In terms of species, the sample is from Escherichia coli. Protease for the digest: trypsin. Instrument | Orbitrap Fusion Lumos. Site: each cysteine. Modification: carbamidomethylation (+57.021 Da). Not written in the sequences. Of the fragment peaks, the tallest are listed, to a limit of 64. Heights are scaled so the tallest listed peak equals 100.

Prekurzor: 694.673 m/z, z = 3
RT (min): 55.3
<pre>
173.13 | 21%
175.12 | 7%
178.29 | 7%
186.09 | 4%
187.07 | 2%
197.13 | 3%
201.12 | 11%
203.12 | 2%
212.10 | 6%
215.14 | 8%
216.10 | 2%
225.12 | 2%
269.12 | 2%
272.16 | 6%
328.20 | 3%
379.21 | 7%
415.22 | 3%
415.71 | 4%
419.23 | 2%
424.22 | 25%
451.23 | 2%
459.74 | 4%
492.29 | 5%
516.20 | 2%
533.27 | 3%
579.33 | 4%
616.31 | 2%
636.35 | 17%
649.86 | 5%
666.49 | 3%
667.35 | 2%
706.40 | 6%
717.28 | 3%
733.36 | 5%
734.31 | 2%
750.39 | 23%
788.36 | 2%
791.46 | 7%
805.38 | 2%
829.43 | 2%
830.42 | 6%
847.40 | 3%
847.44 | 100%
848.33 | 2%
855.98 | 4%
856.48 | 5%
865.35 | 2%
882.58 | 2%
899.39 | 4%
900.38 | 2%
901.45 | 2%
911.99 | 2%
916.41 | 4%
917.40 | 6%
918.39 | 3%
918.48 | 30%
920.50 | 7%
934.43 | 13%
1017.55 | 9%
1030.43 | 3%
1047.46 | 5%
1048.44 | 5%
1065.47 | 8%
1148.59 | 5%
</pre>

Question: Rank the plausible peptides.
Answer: {"TVAFNTNGEMVAPNGSIGFR": "99%"}

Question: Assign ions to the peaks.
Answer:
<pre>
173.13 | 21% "a2"
175.12 | 7% "y1"
178.29 | 7% "?"
186.09 | 4% "?"
187.07 | 2% "int(GE)"
197.13 | 3% "?"
201.12 | 11% "b2"
203.12 | 2% "?"
212.10 | 6% "int(PN)"
215.14 | 8% "?"
216.10 | 2% "int(NT)"
225.12 | 2% "?"
269.12 | 2% "int(PNG)"
272.16 | 6% "b3"
328.20 | 3% "?"
379.21 | 7% "y3"
415.22 | 3% "y8-H2O²⁺"
415.71 | 4% "y8-NH3²⁺"
419.23 | 2% "b4"
424.22 | 25% "y8²⁺"
451.23 | 2% "y9-NH3²⁺"
459.74 | 4% "y9²⁺"
492.29 | 5% "y4"
516.20 | 2% "?"
533.27 | 3% "b5"
579.33 | 4% "y5"
616.31 | 2% "b6-H2O"
636.35 | 17% "y6"
649.86 | 5% "?"
666.49 | 3% "?"
667.35 | 2% "?"
706.40 | 6% "?"
717.28 | 3% "?"
733.36 | 5% "y7-NH3"
734.31 | 2% "?"
750.39 | 23% "y7"
788.36 | 2% "b8-NH3"
791.46 | 7% "?"
805.38 | 2% "b8"
829.43 | 2% "y8-H2O"
830.42 | 6% "y8-NH3"
847.40 | 3% "?"
847.44 | 100% "y8"
848.33 | 2% "?"
855.98 | 4% "?"
856.48 | 5% "?"
865.35 | 2% "?"
882.58 | 2% "?"
899.39 | 4% "?"
900.38 | 2% "?"
901.45 | 2% "y9-NH3"
911.99 | 2% "?"
916.41 | 4% "b9-H2O"
917.40 | 6% "b9-NH3"
918.39 | 3% "?"
918.48 | 30% "y9"
920.50 | 7% "?"
934.43 | 13% "b9"
1017.55 | 9% "y10"
1030.43 | 3% "?"
1047.46 | 5% "b10-H2O"
1048.44 | 5% "b10-NH3"
1065.47 | 8% "b10"
1148.59 | 5% "y11"
</pre>